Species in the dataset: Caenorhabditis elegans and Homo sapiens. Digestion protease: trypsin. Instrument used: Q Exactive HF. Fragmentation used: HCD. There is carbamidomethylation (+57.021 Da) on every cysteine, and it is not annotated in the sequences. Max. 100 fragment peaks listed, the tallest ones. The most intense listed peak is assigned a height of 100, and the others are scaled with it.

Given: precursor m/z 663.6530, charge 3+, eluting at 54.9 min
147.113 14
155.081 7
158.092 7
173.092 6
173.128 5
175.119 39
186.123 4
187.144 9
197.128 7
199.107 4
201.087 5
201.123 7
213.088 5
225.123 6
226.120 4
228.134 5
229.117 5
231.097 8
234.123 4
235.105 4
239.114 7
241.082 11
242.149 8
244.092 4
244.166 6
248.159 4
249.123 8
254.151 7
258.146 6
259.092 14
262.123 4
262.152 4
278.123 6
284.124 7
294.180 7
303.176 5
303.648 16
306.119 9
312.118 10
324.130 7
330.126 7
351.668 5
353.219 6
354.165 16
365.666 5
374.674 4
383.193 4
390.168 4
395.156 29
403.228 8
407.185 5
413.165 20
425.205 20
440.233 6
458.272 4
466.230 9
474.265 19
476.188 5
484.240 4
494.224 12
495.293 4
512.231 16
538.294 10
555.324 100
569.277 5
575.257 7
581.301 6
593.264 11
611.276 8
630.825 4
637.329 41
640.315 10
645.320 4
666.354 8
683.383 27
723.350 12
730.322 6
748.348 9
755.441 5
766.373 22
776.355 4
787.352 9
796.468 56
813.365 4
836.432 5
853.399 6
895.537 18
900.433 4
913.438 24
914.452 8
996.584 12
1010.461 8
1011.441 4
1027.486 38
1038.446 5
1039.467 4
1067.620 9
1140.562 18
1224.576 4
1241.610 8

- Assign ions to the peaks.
  175.119 y1
403.228 y3
474.265 y4
637.329 y5
766.373 y6
913.438 y7
1027.486 y8
1140.562 y9
1241.610 y10
324.130 b3
611.276 b6
374.674 b7^2
158.092 y1-NH3
1010.461 y8-NH3
1224.576 y10-NH3
306.119 b3-H2O
593.264 b6-H2O
730.322 b7-H2O
365.666 b7-H2O^2

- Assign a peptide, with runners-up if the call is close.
  - EGHTSVHTLNFEYAVER 99%
Probably co-isolated: EEATVLQPPVSR, charge 2, m/z 663.35; its peaks: b2 259.092, y2 262.152, b3 330.126, y4 458.272, y5 555.324, y6 683.383, y7 796.468, y8 895.537, y9 996.584, y10 1067.620